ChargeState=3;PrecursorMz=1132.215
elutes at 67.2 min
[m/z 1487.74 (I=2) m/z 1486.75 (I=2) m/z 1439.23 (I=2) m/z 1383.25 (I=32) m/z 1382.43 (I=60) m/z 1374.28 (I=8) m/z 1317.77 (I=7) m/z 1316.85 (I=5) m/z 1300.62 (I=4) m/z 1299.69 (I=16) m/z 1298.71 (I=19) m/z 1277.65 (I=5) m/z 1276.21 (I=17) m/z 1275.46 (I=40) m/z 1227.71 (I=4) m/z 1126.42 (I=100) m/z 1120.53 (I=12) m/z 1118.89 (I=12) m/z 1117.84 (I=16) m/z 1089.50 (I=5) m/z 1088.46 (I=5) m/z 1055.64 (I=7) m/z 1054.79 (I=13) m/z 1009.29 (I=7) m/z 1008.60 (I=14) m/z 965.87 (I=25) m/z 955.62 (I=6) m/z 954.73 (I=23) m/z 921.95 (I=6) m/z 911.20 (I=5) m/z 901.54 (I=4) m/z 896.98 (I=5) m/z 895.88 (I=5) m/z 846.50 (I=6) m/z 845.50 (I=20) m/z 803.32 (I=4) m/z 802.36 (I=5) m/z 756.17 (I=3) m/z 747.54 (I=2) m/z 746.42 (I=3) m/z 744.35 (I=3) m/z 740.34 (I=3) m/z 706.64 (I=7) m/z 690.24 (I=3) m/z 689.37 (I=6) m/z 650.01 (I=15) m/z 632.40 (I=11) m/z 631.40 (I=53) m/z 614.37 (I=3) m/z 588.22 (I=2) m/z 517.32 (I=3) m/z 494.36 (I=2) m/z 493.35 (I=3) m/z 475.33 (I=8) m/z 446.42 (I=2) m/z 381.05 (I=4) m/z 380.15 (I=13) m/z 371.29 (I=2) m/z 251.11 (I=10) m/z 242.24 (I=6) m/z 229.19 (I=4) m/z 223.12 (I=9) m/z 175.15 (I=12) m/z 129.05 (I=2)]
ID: LQEEMLQREEAESTLQSFRQDVDNASLAR as its M+1 isotope - 80%
Observed mass: 3393.623 Da (M+1 peak)
Fragment ions:
[m/z 1487.74 (I=2) [b12 13C] m/z 1486.75 (I=2) [b12] m/z 1439.23 (I=2) [?] m/z 1383.25 (I=32) [?] m/z 1382.43 (I=60) [y24 2+ or b23 2+] m/z 1374.28 (I=8) [?] m/z 1317.77 (I=7) [?] m/z 1316.85 (I=5) [?] m/z 1300.62 (I=4) [?] m/z 1299.69 (I=16) [?] m/z 1298.71 (I=19) [?] m/z 1277.65 (I=5) [?] m/z 1276.21 (I=17) [?] m/z 1275.46 (I=40) [b21 2+] m/z 1227.71 (I=4) [y11-NH3] m/z 1126.42 (I=100) [?] m/z 1120.53 (I=12) [?] m/z 1118.89 (I=12) [?] m/z 1117.84 (I=16) [?] m/z 1089.50 (I=5) [?] m/z 1088.46 (I=5) [?] m/z 1055.64 (I=7) [?] m/z 1054.79 (I=13) [y19 2+] m/z 1009.29 (I=7) [?] m/z 1008.60 (I=14) [y26 3+] m/z 965.87 (I=25) [y25 3+] m/z 955.62 (I=6) [?] m/z 954.73 (I=23) [y17 2+] m/z 921.95 (I=6) [?] m/z 911.20 (I=5) [y16 2+] m/z 901.54 (I=4) [?] m/z 896.98 (I=5) [?] m/z 895.88 (I=5) [?] m/z 846.50 (I=6) [y8 13C] m/z 845.50 (I=20) [y8] m/z 803.32 (I=4) [?] m/z 802.36 (I=5) [?] m/z 756.17 (I=3) [?] m/z 747.54 (I=2) [?] m/z 746.42 (I=3) [y7] m/z 744.35 (I=3) [b6] m/z 740.34 (I=3) [?] m/z 706.64 (I=7) [?] m/z 690.24 (I=3) [?] m/z 689.37 (I=6) [?] m/z 650.01 (I=15) [?] m/z 632.40 (I=11) [y6 13C] m/z 631.40 (I=53) [y6] m/z 614.37 (I=3) [?] m/z 588.22 (I=2) [?] m/z 517.32 (I=3) [y5] m/z 494.36 (I=2) [?] m/z 493.35 (I=3) [?] m/z 475.33 (I=8) [?] m/z 446.42 (I=2) [y4] m/z 381.05 (I=4) [?] m/z 380.15 (I=13) [?] m/z 371.29 (I=2) [b3] m/z 251.11 (I=10) [?] m/z 242.24 (I=6) [b2] m/z 229.19 (I=4) [y2-NH3] m/z 223.12 (I=9) [?] m/z 175.15 (I=12) [y1] m/z 129.05 (I=2) [?]]

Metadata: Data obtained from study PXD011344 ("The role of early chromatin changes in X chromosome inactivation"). Taxonomy: Mus musculus. Recorded for this sample: strain: TX1072 female embryonic stem cell line or derived clone; material: embryonic stem cell nuclear extract; extract: anti-FLAG immunoprecipitation, on-bead digest. Proteins were subjected to digestion with trypsin. Run on Orbitrap Fusion, fragmented with HCD. Fragments were measured at unit resolution, so match them within 0.5 m/z.